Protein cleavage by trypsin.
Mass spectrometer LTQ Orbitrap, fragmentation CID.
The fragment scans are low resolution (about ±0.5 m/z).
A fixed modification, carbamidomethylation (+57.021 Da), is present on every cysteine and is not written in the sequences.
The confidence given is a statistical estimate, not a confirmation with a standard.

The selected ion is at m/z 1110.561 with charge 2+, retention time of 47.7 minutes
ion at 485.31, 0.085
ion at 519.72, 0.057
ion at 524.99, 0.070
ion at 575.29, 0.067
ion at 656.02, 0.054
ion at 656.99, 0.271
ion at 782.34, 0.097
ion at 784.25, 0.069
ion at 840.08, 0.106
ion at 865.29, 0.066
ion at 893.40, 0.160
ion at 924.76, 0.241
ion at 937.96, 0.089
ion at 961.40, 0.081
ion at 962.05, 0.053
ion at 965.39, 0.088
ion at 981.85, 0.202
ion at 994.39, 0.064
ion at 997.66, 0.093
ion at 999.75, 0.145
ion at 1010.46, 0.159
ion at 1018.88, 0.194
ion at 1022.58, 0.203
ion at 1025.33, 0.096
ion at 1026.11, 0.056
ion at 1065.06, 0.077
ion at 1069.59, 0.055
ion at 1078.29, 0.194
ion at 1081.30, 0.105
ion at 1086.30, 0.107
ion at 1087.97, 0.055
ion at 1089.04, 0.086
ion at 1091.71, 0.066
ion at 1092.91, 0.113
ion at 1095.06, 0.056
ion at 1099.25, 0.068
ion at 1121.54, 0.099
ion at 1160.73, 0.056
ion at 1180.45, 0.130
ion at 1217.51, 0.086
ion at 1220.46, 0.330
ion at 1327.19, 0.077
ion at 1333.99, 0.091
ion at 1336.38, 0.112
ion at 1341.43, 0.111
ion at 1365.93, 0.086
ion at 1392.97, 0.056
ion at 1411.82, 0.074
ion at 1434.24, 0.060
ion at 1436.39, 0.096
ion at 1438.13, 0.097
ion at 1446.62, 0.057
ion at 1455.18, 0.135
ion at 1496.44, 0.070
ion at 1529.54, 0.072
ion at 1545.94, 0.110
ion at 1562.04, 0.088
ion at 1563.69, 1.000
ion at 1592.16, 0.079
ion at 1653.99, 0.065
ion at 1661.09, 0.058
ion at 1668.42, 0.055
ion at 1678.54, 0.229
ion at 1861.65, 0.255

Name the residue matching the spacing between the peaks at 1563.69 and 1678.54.
Difference 114.85, in line with aspartate (D) (residue mass 115.03).

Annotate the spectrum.
893.40 (y8); 1022.58 (y9); 1121.54 (y10); 1220.46 (y11); 1563.69 (y14); 782.34 (y14²⁺); 1678.54 (y15); 840.08 (y15²⁺); 924.76 (y17²⁺); 981.85 (y18²⁺); 1010.46 (y19²⁺); 656.99 (b7); 1099.25 (b11); 1861.65 (b18); 524.99 (b6-NH3); 1081.30 (b11-H2O); 1180.45 (b12-H2O)

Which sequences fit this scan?
1. SLGNGIDPMDVVEKYGADALR 99%

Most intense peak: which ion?
The peak at m/z 1563.69 is assigned to y14, which represents the last 14 residues (PMDVVEKYGADALR), charge 1+.

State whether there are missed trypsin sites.
1 altogether: after K14.